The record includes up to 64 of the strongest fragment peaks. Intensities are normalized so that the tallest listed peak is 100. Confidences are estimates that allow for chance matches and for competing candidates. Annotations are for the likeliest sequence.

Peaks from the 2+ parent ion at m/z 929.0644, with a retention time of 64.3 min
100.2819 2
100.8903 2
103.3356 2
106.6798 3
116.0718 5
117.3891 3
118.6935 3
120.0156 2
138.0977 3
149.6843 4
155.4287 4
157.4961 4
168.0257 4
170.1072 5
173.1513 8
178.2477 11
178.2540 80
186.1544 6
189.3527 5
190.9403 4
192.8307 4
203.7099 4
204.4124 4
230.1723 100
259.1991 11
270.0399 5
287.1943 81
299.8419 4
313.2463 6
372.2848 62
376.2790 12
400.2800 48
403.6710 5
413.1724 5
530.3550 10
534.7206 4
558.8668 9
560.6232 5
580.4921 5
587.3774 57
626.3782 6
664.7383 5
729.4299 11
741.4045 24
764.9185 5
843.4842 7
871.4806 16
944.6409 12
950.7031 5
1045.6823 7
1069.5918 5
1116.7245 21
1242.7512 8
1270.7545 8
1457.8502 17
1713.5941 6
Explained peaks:
376.2790 → y1 +K(tmt)
587.3774 → y3 +PN
944.6409 → y4 +K(tmt)
1045.6823 → y5 +T
1116.7245 → y6 +A
558.8668 → y6++
1457.8502 → y9 +PED
729.4299 → y9++
287.1943 → b1 +(tmt)-G
400.2800 → b2 +I
626.3782 → b4 +PE
741.4045 → b5 +D
1270.7545 → b8 +ATK(tmt)
259.1991 → a1
372.2848 → a2
1242.7512 → a8
413.1724 → PEDA internal
530.3550 → ATK(tmt) internal
871.4806 → PEDATK(tmt) internal
230.1723 → intact tag
Assignment: (tmt)-GIPEDATK(tmt)PNK(tmt)
How sure: 0.99
Could also be: n/a
Share of listed intensity explained: 69%; Bond coverage: 8 of 10; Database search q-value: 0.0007; Protein's organism: Desulfitobacterium hafniense; Measured neutral mass: 1856.114 Da; Peptide ends: one end was not made by the enzyme; Residues the ladder does not order: P3-E4, P9-N10

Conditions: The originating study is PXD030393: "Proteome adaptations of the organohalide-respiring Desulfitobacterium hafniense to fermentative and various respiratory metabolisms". Species: Desulfitobacterium hafniense DCB-2. Experimental condition: strain: DCB-2; material: cells; extract: OFF-Gel peptide fraction; fraction: 07. Protein digestion was performed with trypsin. MS/MS on Orbitrap Fusion Lumos, fragmentation by HCD.